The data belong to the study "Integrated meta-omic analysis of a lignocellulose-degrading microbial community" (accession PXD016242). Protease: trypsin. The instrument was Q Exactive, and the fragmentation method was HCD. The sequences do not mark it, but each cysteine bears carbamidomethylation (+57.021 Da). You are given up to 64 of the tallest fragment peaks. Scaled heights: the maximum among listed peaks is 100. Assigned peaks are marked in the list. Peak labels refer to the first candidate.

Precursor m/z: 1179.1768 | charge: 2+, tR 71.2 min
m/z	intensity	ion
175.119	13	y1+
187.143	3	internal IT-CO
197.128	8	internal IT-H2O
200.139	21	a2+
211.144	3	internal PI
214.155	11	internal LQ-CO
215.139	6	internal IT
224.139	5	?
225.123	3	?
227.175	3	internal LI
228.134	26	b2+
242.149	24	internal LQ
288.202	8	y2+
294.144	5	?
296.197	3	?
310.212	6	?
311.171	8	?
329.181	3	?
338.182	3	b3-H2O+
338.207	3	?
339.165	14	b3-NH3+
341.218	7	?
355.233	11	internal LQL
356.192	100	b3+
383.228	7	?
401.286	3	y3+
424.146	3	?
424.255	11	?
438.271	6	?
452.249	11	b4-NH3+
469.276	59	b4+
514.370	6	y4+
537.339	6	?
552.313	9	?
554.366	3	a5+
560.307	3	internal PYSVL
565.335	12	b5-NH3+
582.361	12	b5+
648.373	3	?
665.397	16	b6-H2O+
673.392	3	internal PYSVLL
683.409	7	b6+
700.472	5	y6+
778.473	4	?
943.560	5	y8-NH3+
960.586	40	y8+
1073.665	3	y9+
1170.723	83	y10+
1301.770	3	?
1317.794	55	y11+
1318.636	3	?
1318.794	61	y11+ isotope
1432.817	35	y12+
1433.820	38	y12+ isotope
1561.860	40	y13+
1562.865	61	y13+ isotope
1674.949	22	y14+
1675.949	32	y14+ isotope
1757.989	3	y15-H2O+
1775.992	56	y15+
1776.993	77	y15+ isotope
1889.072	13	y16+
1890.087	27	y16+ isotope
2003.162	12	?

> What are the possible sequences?
  NLQLITLEDFPIPYSVLLLR, probability 0.99

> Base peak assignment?
For m/z 356.192, the assignment is b3+: the first 3 residues (NLQ), charge 1+.